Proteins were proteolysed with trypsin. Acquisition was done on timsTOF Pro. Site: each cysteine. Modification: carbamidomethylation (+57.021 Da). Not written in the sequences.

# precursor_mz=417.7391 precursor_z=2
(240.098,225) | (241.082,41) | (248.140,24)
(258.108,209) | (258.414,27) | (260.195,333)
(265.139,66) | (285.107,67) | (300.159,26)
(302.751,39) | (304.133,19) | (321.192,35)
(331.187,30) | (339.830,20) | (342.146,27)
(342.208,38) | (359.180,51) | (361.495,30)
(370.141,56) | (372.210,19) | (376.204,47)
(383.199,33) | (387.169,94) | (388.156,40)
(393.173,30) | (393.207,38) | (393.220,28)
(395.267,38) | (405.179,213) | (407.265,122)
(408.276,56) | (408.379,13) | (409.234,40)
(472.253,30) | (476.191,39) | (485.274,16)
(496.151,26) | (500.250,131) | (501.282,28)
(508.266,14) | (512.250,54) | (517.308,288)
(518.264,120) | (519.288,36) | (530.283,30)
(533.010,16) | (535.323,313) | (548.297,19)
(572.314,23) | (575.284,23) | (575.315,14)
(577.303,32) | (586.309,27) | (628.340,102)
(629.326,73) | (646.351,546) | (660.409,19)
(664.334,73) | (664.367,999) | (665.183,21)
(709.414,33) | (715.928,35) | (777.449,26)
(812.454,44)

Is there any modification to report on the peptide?
The answer is no.

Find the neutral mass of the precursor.
Multiplying (m/z − 1.00728) by 2 gives a neutral mass of 833.464 Da.

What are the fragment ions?
260.195 [y2] | 407.265 [y3] | 535.323 [y4] | 664.367 [y5] | 777.449 [y6] | 300.159 [b3] | 575.284 [b5] | 646.351 [y5-H2O] | 409.234 [parent-NH3^2] | 240.098 [int(EQ-H2O)] | 258.108 [int(EQ)] | 387.169 [int(EQF-H2O)] | 405.179 [int(EQF)] | 518.264 [int(LEQF)]

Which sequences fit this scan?
GLEQFLK - 0.98

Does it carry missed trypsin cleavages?
Missed sites: 0.

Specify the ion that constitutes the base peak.
m/z 664.367 is y5: the last 5 residues (EQFLK), charge 1+.

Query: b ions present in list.
b3 and b5.